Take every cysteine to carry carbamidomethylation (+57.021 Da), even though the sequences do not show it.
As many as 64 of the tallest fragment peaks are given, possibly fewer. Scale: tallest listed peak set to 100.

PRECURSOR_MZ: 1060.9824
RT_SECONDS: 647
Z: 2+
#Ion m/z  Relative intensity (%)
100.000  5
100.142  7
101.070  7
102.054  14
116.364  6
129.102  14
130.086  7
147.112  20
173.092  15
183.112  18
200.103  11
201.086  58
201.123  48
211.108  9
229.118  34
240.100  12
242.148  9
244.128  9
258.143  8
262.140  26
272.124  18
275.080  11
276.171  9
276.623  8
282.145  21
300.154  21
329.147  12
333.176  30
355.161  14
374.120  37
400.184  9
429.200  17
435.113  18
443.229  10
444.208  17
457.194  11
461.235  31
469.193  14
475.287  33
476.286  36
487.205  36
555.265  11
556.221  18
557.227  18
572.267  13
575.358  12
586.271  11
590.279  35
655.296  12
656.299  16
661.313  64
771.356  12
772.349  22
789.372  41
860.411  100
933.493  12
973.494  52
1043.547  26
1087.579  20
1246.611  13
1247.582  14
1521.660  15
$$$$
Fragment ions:
y(1): 147.112
y(2): 262.140
y(3): 333.176
y(4): 461.235
y(5): 590.279
y(6): 661.313
y(7): 789.372
y(8): 860.411
y(9): 973.494
y(11): 1246.611
b(2): 229.118
b(3): 300.154
b(4): 429.200
y(1)-H2O: 129.102
y(1)-NH3: 130.086
y(2)-H2O: 244.128
y(4)-H2O: 443.229
y(4)-NH3: 444.208
y(5)-H2O: 572.267
y(7)-H2O: 771.356
y(7)-NH3: 772.349
b(2)-H2O: 211.108
b(3)-H2O: 282.145
a(1): 102.054
a(2): 201.123
internal-AT: 173.092
internal-AQ: 200.103
internal-AE: 201.086
internal-AEA: 272.124
internal-CN: 275.080
internal-QAE: 329.147
internal-AQAE: 400.184
internal-CNC: 435.113
immonium Q: 101.070
Best candidate: EVAEATCNCLLAQAEQADK, probability 0.99
Monoisotopic mass: 2119.9514 Da
Matched intensity: 65%
Bonds covered: 13 of 18
Precursor neutral mass: 2119.950 Da
Residues the ladder does not order: E1-V2, A5-N8, C9-L10

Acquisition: Proteins were digested with trypsin. Note that the instrument was Orbitrap Fusion Lumos.